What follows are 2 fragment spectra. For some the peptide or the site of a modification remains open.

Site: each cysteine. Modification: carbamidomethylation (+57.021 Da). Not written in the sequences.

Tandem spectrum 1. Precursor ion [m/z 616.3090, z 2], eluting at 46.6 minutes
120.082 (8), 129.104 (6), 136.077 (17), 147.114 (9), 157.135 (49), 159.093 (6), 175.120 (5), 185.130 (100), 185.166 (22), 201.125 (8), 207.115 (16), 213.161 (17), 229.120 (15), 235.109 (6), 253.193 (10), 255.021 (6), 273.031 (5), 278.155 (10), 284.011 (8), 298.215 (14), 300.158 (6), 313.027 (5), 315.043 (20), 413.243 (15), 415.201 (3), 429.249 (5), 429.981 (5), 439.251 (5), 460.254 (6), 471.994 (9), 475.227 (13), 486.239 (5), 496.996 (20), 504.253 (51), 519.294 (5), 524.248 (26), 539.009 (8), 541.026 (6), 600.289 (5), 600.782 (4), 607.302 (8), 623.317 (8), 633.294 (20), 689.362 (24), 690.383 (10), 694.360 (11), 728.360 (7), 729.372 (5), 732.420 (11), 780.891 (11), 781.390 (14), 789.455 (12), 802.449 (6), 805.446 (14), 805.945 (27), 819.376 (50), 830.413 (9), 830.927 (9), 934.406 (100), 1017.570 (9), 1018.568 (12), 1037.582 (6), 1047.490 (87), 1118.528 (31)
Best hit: IAIDWEPEMK
Estimated probability: 99%
Chemical formula: C56H86N12O17S; Precursor error: +6.5 ppm; Explained intensity: 58%; Taxon: Homo sapiens; Neutral mass: 1230.603 Da
Assigned peaks:
ion	m/z
y1-18	129.104
y1	147.114
a2	157.135
W immonium	159.093
b2	185.130
ID-28 internal	201.125
ID internal	229.120
y2	278.155
b3	298.215
AID internal	300.158
b4	413.243
IDW internal	415.201
y4-18	486.239
y4	504.253
y8^2	524.248
precursor-18^2	607.302
y5	633.294
y6	819.376
y7	934.406
y8	1047.490
y9	1118.528

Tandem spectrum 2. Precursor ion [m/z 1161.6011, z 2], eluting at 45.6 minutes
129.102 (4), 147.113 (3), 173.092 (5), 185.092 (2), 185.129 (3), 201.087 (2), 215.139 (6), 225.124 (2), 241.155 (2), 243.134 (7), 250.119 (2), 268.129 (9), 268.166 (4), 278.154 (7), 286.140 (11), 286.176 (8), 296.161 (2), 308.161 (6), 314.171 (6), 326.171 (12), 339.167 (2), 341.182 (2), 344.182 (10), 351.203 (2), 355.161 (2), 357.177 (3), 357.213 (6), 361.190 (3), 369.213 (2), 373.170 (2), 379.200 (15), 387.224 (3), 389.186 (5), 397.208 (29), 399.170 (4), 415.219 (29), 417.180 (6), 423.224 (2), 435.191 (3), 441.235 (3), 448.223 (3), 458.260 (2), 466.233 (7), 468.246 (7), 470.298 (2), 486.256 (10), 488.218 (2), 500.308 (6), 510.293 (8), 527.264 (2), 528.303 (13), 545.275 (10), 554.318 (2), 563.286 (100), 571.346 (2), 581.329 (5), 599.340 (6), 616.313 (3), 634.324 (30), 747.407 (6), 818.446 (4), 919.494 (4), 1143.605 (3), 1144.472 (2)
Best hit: YPGIADRMQKEITALAPSTMK picked at isotope +1
Estimated probability: 80%
Other possibilities: YPGIADRMQ[Deamidated]KEITALAPSTMK, probability 10%
The 1 Da shift has two readings: isotope or deamidation.
Neutral mass: 2321.188 Da (M+1 peak)
Assigned peaks under the best match:
ion	m/z
y1-18	129.102
y1	147.113
TA internal	173.092
PS internal	185.092
IA internal	185.129
IT internal	215.139
EI-18 internal	225.124
EI internal	243.134
PST-18 internal	268.129
PGI internal	268.166
y2	278.154
PST internal	286.140
ITA internal	286.176
EIT-18 internal	326.171
EIT internal	344.182
GIAD internal	357.177
TALA internal	357.213
y3-18	361.190
LAPS internal	369.213
y3	379.200
EITA internal	415.219
PSTM internal	417.180
y4-18	448.223
y4	466.233
y5-18	545.275
y5	563.286
y6-18	616.313
y6	634.324
y7	747.407
y8	818.446
y9	919.494
y11-18	1143.605

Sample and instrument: Sample from Homo sapiens. The experiment used HCD for fragmentation.